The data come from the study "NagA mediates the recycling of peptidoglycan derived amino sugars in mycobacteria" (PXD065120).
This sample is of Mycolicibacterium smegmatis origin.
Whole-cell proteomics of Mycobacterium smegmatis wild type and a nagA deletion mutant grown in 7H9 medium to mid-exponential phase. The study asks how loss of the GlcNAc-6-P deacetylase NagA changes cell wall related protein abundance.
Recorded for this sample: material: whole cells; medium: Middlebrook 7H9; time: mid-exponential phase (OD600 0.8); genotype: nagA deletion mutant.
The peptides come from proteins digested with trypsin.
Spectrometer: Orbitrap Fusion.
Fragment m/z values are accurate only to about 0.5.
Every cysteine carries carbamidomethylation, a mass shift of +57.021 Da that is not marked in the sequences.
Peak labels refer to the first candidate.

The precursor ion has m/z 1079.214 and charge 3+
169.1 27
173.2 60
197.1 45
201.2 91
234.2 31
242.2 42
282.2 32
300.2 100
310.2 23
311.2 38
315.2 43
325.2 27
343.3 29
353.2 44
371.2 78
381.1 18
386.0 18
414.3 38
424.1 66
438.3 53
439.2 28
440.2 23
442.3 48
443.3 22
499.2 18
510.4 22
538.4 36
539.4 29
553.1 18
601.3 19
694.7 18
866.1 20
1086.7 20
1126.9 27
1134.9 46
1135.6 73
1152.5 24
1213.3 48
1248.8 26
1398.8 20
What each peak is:
- y2 +SK, 234.2
- y3 +F, 381.1
- y4 +G, 438.3
- y5 +Y, 601.3
- y17^2, 866.1
- y22^2, 1134.9
- b2 +SI, 201.2
- b3 +V, 300.2
- b4 +A, 371.2
- b5 +A, 442.3
- b3-H2O, 282.2
- b4-H2O, 353.2
- a2, 173.2
- a4, 343.3
Putative peptide: SIVAALDAAGVPVIEVTHGDGLGGSSFNYGFSK
Confidence: 0.90
Modified residues: none | Calculated monoisotopic mass: 3234.6197 Da | Matched intensity: 45% | Bonds covered: 10 of 32 | From protein: 4-hydroxy-2-oxovalerate aldolase 2 (bphI-2, A0R4S6) | Protein positions: 37-69 | Protein's organism: Mycolicibacterium smegmatis | Observed mass: 3234.620 Da | Residues whose order the peaks leave open: S1-I2, L6-V11, P12-V16, T17-N28, S32-K33